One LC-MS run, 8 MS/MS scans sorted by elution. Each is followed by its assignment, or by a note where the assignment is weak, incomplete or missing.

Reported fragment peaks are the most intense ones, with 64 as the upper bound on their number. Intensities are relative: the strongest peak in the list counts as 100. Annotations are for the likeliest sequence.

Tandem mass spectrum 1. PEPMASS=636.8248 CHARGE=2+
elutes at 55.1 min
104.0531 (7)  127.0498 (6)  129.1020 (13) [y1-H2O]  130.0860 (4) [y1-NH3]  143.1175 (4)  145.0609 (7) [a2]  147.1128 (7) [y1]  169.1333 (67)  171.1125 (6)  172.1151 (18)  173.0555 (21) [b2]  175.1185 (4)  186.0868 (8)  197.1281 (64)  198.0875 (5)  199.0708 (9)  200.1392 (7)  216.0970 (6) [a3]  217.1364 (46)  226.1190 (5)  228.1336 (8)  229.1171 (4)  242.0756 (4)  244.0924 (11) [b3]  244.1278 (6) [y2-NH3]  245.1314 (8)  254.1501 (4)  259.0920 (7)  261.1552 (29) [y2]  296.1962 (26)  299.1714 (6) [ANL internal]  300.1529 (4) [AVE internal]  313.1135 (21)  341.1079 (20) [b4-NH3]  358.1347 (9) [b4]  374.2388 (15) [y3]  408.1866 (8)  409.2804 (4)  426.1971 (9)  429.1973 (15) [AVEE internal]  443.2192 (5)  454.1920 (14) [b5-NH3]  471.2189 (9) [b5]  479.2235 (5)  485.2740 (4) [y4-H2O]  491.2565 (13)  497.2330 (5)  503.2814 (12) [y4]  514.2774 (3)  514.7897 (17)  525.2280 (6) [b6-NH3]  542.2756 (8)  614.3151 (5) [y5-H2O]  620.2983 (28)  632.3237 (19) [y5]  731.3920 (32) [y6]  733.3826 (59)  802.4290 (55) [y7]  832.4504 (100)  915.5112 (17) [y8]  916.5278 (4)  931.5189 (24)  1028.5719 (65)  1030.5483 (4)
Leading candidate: N[+0.9840]GANLAVEEINK
Reliability: 98%
Mods: deamidation on N1; Monoisotopic mass: 1271.6357 Da

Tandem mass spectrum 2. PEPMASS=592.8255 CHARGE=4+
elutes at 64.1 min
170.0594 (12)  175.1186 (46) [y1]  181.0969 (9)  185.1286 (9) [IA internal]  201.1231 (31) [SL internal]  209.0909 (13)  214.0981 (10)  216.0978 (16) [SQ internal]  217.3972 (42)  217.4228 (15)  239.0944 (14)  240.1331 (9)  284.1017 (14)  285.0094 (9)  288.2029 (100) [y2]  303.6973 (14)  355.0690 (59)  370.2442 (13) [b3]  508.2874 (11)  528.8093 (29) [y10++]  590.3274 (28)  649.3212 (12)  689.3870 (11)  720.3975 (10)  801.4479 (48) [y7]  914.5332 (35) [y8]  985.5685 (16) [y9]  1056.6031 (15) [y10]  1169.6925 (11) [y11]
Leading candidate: LKQPSSLSQDDIAALGNVKN[+0.9840]IR
Reliability: 80%
Lower-ranked matches: LKQPSSLSQDDIAALGN[+0.9840]VKNIR (5%)
The fragments leave the site open.

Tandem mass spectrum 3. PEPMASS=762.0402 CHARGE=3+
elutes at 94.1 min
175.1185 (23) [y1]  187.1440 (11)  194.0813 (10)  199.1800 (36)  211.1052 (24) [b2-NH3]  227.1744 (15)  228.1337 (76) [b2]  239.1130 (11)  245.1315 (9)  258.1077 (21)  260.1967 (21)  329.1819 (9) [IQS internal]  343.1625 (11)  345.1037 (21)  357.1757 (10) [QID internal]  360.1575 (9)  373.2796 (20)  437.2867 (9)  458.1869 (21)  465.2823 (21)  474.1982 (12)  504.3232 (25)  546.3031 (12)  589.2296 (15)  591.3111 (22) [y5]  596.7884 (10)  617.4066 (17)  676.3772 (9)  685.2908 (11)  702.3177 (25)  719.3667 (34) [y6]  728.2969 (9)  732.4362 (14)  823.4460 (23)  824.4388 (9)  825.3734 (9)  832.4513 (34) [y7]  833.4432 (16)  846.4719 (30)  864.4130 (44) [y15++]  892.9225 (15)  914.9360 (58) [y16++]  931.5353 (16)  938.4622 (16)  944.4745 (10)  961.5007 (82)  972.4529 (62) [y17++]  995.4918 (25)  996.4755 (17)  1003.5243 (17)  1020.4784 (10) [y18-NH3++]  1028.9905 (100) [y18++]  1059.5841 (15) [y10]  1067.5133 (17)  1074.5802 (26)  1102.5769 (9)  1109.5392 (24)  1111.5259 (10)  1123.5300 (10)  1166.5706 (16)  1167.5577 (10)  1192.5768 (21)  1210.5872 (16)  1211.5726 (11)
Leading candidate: VQIDTPEEYQGAVIQSLSER with a sodium ion in place of a proton (+21.982 Da) (unlocalised)
Reliability: 90%

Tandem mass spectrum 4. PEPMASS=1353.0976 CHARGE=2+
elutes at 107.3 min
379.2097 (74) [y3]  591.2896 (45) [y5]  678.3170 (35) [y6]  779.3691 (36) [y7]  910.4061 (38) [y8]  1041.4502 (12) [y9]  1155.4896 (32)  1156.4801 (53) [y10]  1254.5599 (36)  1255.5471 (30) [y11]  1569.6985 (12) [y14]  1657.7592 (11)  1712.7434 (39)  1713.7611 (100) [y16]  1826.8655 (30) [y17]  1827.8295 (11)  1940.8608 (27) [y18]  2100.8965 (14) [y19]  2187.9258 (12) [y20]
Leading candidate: MGTDISC[+57.0215]NLGSTNVVN[+0.9840]MMTSPDFGR
Reliability: 45%
Lower-ranked matches: MGTDISC[+57.0215]NLGSTN[+0.9840]VVNMMTSPDFGR (40%)
The fragments leave the site open.

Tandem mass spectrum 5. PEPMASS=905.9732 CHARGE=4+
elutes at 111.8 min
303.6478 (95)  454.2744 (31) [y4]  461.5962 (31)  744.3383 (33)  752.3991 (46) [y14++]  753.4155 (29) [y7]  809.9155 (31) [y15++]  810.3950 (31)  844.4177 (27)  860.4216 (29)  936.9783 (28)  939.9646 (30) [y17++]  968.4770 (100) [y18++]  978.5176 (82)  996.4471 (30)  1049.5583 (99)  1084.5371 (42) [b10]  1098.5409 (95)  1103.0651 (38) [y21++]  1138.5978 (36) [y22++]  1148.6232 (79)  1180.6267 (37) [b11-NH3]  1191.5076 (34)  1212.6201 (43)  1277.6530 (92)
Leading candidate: LETAVVENDLIFAGLVGM[+15.9949]IDPERPEAAEAVHVAK via the M+1 peak
Reliability: 90%
Mods: oxidation on M18; Monoisotopic mass: 3618.8603 Da; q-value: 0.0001

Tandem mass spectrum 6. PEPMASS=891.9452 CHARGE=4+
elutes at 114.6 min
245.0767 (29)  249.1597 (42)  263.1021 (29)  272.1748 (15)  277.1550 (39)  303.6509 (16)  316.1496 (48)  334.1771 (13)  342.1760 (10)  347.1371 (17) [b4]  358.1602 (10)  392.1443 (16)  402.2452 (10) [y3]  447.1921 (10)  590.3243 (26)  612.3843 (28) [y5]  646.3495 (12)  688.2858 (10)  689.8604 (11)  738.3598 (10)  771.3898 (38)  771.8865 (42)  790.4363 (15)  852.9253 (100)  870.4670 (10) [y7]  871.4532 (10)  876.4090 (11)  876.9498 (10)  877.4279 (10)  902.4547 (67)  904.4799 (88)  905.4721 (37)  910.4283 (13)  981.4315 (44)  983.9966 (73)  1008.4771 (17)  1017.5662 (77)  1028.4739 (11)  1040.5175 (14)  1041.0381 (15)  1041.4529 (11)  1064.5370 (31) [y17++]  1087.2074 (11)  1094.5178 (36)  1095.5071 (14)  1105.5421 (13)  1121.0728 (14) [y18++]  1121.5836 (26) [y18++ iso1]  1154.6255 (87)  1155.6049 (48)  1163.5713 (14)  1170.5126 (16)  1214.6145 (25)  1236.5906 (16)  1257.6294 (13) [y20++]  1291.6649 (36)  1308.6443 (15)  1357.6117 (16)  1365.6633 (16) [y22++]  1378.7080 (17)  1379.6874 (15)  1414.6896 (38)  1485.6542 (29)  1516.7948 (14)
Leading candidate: MSAGIYIVN[+0.9840]TSWLIEQMEKENQKEEPINLR
Reliability: 35%
Lower-ranked matches: MSAGIYIVNTSWLIEQMEKEN[+0.9840]QKEEPINLR (20%); MSAGIYIVNTSWLIEQMEKENQ[+0.9840]KEEPINLR (10%); MSAGIYIVNTSWLIEQ[+0.9840]MEKENQKEEPINLR (10%)
The fragments leave the site open.

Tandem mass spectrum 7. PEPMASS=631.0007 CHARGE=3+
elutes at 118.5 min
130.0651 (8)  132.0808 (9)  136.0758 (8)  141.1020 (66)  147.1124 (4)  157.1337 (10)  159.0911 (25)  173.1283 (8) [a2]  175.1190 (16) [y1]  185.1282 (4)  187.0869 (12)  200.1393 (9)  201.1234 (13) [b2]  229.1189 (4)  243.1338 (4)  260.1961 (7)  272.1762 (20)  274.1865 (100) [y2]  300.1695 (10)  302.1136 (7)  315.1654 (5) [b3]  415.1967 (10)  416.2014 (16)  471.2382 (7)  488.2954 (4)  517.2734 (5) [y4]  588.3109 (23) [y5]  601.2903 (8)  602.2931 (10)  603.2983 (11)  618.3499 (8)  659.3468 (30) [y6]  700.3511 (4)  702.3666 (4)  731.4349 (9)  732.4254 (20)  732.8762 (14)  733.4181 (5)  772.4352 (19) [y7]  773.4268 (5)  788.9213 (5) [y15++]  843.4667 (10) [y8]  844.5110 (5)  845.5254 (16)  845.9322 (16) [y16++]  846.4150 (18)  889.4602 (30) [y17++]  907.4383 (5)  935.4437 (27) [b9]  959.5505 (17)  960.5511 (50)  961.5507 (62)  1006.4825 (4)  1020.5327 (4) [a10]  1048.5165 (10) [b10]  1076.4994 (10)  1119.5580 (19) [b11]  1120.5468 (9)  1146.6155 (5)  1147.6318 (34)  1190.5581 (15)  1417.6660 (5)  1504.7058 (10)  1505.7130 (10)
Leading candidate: ISNLADDLALALAAQDVR plus a sodium ion in place of a proton (+21.982 Da), site not determined
Reliability: 90%

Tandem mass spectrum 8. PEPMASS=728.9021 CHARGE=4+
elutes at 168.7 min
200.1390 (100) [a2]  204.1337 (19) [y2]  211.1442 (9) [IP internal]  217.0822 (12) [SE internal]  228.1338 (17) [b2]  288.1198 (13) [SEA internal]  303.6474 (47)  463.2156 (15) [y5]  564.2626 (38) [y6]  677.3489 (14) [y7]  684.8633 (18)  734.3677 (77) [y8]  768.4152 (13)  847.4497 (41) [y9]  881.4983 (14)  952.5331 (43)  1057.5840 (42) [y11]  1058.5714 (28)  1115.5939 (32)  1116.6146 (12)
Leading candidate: NIPVITEVELAYLISEAPIIGITGSN[+0.9840]GK
Reliability: 85%
Mods: deamidation on N26; Monoisotopic mass: 2911.5794 Da; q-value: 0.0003

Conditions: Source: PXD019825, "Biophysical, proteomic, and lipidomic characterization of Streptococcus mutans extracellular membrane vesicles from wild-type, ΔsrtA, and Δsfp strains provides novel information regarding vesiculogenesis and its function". Sampled organism(s): Streptococcus mutans serotype C. Protease used: trypsin. Instrument | Q Exactive HF.